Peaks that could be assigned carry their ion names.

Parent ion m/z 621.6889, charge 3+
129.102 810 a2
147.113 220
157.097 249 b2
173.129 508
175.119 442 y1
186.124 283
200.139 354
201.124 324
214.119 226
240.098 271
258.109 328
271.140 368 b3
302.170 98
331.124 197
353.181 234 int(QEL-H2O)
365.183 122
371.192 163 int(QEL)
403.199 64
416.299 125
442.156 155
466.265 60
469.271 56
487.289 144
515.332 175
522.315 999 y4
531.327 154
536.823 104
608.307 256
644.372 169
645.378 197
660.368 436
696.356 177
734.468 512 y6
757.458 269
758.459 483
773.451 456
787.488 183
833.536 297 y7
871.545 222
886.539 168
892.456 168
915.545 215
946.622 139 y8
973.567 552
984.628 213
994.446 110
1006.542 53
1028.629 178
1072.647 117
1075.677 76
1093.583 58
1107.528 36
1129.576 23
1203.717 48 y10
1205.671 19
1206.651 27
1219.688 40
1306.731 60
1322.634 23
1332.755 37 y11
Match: GVNLFEQELVLVPIHR - 0.99
Monoisotopic mass: 1862.0414 Da
Share of listed intensity explained: 32%
Bond coverage: 9 of 15
Observed mass: 1862.045 Da
Residues whose order the peaks leave open: G1-V2, L4-F5, Q7-E8, L11-V12, P13-H15

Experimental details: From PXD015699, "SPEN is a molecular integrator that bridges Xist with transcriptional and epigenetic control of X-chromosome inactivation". The specimen is from Mus musculus. The sample: material: nuclear extract; extract: GFP-trap immunoprecipitate. Digestion enzyme: trypsin. How were the spectra acquired? On Q Exactive HF-X, using HCD.